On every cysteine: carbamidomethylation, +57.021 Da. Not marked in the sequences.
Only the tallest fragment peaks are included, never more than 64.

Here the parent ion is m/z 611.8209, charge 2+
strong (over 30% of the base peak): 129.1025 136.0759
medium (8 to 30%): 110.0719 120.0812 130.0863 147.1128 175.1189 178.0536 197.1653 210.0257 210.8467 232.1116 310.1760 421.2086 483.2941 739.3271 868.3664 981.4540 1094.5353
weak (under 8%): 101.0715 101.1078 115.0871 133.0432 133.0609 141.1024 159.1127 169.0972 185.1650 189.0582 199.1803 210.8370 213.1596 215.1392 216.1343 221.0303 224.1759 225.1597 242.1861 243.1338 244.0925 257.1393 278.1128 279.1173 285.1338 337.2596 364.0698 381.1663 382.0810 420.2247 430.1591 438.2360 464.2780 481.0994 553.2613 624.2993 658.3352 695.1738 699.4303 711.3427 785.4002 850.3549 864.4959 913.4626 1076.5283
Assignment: KLLEDADQYK - almost certain
Mods: none; Calculated mass: 1221.6241 Da; Mass error: +2.6 ppm; Bonds covered: 9 of 9; Measured neutral mass: 1221.627 Da; Stretches of unproven order: none
Peak annotations: Imm-Q (101.0715) | a1+ (101.1078) | y1-H2O+ (129.1025) | y1-NH3+ (130.0863) | Imm-Y (136.0759) | y1+ (147.1128) | b2-H2O+ (224.1759) | b2-NH3+ (225.1597) | b2+ (242.1861) | y2+ (310.1760) | b3-H2O+ (337.2596) | y3-H2O+ (420.2247) | y3-NH3+ (421.2086) | int(DADQ) (430.1591) | y3+ (438.2360) | y4+ (553.2613) | y5+ (624.2993) | y6+ (739.3271) | b7+ (785.4002) | y7-H2O+ (850.3549) | y7+ (868.3664) | b8+ (913.4626) | y8+ (981.4540) | b9+ (1076.5283) | y9+ (1094.5353)

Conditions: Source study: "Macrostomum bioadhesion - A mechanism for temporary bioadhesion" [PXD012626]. Source organism: Macrostomum lignano. Recorded for this sample: strain: DV1; material: tail tissue; extract: deglycosylated. Peptides were generated by digestion with trypsin. The measurements used Q Exactive as the mass spectrometer and HCD for fragmentation.